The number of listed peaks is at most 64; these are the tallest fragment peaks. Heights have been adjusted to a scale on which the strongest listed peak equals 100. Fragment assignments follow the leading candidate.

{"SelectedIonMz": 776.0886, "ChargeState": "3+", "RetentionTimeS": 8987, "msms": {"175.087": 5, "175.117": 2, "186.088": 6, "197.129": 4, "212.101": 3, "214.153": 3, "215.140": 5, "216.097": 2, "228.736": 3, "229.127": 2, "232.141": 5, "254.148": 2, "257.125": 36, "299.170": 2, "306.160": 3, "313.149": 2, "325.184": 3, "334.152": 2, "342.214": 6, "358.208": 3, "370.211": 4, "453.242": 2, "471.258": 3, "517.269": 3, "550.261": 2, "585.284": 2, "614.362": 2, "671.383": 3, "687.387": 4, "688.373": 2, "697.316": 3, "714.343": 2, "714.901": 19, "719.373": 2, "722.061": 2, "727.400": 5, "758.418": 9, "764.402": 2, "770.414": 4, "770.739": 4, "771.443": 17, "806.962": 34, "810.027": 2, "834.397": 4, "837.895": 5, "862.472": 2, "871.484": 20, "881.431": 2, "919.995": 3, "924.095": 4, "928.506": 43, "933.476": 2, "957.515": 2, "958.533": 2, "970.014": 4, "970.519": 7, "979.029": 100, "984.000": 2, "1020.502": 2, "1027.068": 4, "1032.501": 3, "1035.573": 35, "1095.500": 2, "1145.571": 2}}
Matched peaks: 175.12 -> y1, 232.14 -> y2, 517.27 -> y5, 687.39 -> y7, 758.42 -> y8, 958.53 -> y10, 614.36 -> y12 2+, 671.38 -> y13 2+, 714.90 -> y14 2+, 771.44 -> y15 2+, 806.96 -> y16 2+, 871.48 -> y17 2+, 928.51 -> y18 2+, 979.03 -> y19 2+, 1035.57 -> y20 2+, 257.13 -> b3, 370.21 -> b4, 471.26 -> b5, 714.34 -> b7, 862.47 -> y17-H2O 2+, 920.00 -> y18-NH3 2+, 970.52 -> y19-NH3 2+, 453.24 -> b5-H2O, 697.32 -> b7-NH3, 881.43 -> b9-NH3, 229.13 -> a3, 342.21 -> a4, 770.41 -> p-NH3 3+, 186.09 -> int(GQ), 197.13 -> int(IT-H2O), 215.14 -> int(IT), 216.10 -> int(TN), 299.17 -> int(GQI)
Possible peptides:
#1 AGQITNEALSNIRTVAGIGVEGR, probability 99%
Mods: none | Elemental formula: C97H168N32O34 | Precursor error: +1.7 ppm | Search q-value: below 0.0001 | Protein match: Bile salt export pump (Abcb11, Q9QY30) | Position in protein: 936-958 | Taxon: Mus musculus | Precursor neutral mass: 2325.244 Da

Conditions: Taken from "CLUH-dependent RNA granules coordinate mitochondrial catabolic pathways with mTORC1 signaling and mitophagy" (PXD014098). Material from Mus musculus was analysed. Experimental condition: material: primary hepatocytes; genotype: liver-specific Cluh knockout. Proteins were cut into peptides with trypsin. The instrument was Q Exactive, and the fragmentation method was HCD.